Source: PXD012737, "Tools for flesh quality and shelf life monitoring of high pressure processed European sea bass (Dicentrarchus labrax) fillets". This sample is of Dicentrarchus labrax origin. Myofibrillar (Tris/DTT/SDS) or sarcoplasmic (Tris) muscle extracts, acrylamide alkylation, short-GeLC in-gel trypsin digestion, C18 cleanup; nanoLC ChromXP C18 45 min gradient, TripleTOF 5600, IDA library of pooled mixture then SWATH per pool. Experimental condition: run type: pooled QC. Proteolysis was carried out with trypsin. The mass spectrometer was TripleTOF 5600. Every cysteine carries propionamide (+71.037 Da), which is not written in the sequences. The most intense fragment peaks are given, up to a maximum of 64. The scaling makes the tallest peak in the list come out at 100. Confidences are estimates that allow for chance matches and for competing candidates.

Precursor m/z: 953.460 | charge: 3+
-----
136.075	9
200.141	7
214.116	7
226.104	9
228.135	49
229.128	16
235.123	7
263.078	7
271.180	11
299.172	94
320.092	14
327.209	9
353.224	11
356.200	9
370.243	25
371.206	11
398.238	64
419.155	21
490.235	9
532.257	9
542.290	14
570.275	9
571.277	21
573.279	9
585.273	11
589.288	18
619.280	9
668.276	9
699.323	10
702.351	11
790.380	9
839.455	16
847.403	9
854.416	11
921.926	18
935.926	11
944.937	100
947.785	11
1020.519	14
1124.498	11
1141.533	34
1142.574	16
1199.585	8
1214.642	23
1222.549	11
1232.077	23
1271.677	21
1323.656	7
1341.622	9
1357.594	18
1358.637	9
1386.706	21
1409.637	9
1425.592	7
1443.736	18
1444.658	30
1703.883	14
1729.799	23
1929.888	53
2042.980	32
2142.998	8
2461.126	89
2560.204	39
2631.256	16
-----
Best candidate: GGIAVGDM(ox)VLSIDGISTDGMNHLEAQNK - strong
Theoretical neutral mass: 2857.3586 Da
Backbone bonds with an ion: 11 of 27
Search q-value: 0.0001
Observed mass: 2857.358 Da
Residues the ladder does not order: G1-I3, G6-V9, D13-I15, T17-D18, G19-L23, E24-K28
Interpreted peaks: 200.141 a3, 228.135 b3, 299.172 b4, 320.092 internal-GDM(ox), 370.243 a5, 371.206 y3-H2O, 398.238 b5, 571.277 y10 2+, 589.288 y5, 699.323 b8-H2O, 921.926 y17 2+, 947.785 precursor-NH3 3+, 1124.498 y10-NH3, 1141.533 y10, 1222.549 y23-NH3 2+, 1357.594 y12, 1444.658 y13, 1729.799 y16, 1929.888 y18, 2042.980 y19, 2461.126 y23, 2560.204 y24, 2631.256 y25